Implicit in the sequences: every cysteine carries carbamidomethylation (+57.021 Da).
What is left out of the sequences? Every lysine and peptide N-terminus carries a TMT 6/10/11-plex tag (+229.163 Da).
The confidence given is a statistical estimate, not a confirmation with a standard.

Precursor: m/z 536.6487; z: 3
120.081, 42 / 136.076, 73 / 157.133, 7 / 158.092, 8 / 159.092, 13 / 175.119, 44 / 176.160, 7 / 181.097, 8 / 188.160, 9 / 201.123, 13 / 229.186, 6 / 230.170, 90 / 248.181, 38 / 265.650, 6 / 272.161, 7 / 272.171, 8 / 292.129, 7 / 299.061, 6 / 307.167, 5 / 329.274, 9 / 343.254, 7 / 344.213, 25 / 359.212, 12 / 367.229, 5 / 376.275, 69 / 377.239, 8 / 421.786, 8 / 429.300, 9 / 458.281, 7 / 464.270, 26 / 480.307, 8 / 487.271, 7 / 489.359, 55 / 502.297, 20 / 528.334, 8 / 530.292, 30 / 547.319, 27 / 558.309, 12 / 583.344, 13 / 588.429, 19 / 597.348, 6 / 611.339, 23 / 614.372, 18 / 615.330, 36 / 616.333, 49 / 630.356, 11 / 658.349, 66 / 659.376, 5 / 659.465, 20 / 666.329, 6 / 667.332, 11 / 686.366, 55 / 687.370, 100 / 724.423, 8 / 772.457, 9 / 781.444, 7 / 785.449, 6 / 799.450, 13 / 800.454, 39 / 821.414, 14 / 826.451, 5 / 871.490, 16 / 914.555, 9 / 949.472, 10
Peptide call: NWQYQAVIK
How sure: 0.99
Competing matches: n/a
Formula: C70[13C]8H120N16[15N]2O18; Monoisotopic mass: 1606.9237 Da; Intensity explained: 39%; Cleavages seen: 8 of 8; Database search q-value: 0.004; Order not fixed by the main ion series: none
Peak annotations:
120.081, 42 = ? / 136.076, 73 = imm(Y) / 157.133, 7 = ? / 158.092, 8 = ? / 159.092, 13 = imm(W) / 175.119, 44 = ? / 176.160, 7 = ? / 181.097, 8 = ? / 188.160, 9 = ? / 201.123, 13 = ? / 229.186, 6 = ? / 230.170, 90 = cleaved tag / 248.181, 38 = ? / 265.650, 6 = ? / 272.161, 7 = ? / 272.171, 8 = ? / 292.129, 7 = ? / 299.061, 6 = ? / 307.167, 5 = ? / 329.274, 9 = ? / 343.254, 7 = ? / 344.213, 25 = b1 / 359.212, 12 = ? / 367.229, 5 = ? / 376.275, 69 = y1 / 377.239, 8 = ? / 421.786, 8 = ? / 429.300, 9 = ? / 458.281, 7 = ? / 464.270, 26 = ? / 480.307, 8 = ? / 487.271, 7 = ? / 489.359, 55 = y2 / 502.297, 20 = a2 / 528.334, 8 = ? / 530.292, 30 = b2 / 547.319, 27 = ? / 558.309, 12 = ? / 583.344, 13 = ? / 588.429, 19 = y3 / 597.348, 6 = ? / 611.339, 23 = ? / 614.372, 18 = ? / 615.330, 36 = ? / 616.333, 49 = ? / 630.356, 11 = a3 / 658.349, 66 = b3 / 659.376, 5 = ? / 659.465, 20 = y4 / 666.329, 6 = ? / 667.332, 11 = ? / 686.366, 55 = ? / 687.370, 100 = ? / 724.423, 8 = ? / 772.457, 9 = ? / 781.444, 7 = ? / 785.449, 6 = ? / 799.450, 13 = ? / 800.454, 39 = ? / 821.414, 14 = b4 / 826.451, 5 = ? / 871.490, 16 = ? / 914.555, 9 = ? / 949.472, 10 = b5

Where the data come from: Conditions of this sample: organism: Eulimnogammarus cyaneus; material: whole body; mixed conditions: heat shock (24.6 °C, 24 h), control 6 °C before and after exposition, pooled reference. Protease for the digest: trypsin. The instrument used was Q Exactive. Charge deconvolution was applied to those fragments whose charge was readable.